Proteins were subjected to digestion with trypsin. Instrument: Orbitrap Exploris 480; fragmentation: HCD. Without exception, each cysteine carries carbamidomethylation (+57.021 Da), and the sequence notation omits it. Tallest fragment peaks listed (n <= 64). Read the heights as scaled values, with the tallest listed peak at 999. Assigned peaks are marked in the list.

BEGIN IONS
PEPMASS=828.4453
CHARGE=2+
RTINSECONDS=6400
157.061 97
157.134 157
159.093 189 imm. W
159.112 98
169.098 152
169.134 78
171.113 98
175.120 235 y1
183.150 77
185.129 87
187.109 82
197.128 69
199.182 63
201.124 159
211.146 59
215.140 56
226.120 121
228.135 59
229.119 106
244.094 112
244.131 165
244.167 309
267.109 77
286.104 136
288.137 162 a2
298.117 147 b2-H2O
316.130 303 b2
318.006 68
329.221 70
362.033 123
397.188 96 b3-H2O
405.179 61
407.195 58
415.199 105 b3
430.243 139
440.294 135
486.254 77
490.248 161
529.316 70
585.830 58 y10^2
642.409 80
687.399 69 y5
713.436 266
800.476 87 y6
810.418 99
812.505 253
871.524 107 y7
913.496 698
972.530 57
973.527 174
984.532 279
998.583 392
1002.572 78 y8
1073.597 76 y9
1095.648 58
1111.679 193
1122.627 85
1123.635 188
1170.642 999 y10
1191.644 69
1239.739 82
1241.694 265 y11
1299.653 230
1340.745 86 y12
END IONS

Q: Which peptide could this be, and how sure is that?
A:
* EWVAPAMALYVIHR - 99%